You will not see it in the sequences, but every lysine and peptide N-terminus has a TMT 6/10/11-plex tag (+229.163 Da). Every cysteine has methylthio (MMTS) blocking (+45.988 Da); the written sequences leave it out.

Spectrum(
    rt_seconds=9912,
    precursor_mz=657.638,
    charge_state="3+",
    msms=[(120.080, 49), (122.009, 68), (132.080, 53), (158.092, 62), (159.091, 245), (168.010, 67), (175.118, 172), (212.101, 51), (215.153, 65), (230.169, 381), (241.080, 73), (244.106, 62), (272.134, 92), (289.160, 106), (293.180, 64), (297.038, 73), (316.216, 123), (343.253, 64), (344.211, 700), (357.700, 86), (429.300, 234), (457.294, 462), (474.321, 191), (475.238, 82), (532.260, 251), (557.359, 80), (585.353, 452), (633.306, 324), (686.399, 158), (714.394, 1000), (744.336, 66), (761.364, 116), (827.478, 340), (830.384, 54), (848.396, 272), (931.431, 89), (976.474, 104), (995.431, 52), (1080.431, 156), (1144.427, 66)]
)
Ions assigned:
* 175.118 = y1
* 289.160 = y2
* 475.238 = y3
* 532.260 = y4
* 633.306 = y5
* 761.364 = y6
* 848.396 = y7
* 995.431 = y8
* 1144.427 = y9
* 344.211 = b1
* 457.294 = b2
* 585.353 = b3
* 714.394 = b4
* 827.478 = b5
* 976.474 = b6
* 158.092 = y1-NH3
* 272.134 = y2-NH3
* 744.336 = y6-NH3
* 830.384 = y7-H2O
* 931.431 = y8-CH4SO
* 1080.431 = y9-CH4SO
* 316.216 = a1
* 429.300 = a2
* 557.359 = a3
* 686.399 = a4
* 244.106 = internal GW
* 297.038 = internal CM(ox)
* 159.091 = W immonium
* 230.169 = tag ion
Putative IDs:
  NIQEICM(ox)SQTGWNR, probability 99%
Modifications: oxidation on M7; Molecular formula: C78[13C]4H132N23[15N]O26S3; Monoisotopic mass: 1969.9011 Da; Explained intensity: 88%; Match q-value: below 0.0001; Protein: Glucose-6-phosphate 1-dehydrogenase (G6pdx, P05370); Protein's organism: Rattus norvegicus; Observed mass: 1969.892 Da; Order not fixed by the main ion series: none

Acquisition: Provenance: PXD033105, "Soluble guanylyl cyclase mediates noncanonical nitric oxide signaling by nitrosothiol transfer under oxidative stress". Species listed for the study: Mus musculus and Rattus norvegicus. Cleaved with trypsin. Source instrument: Q Exactive HF.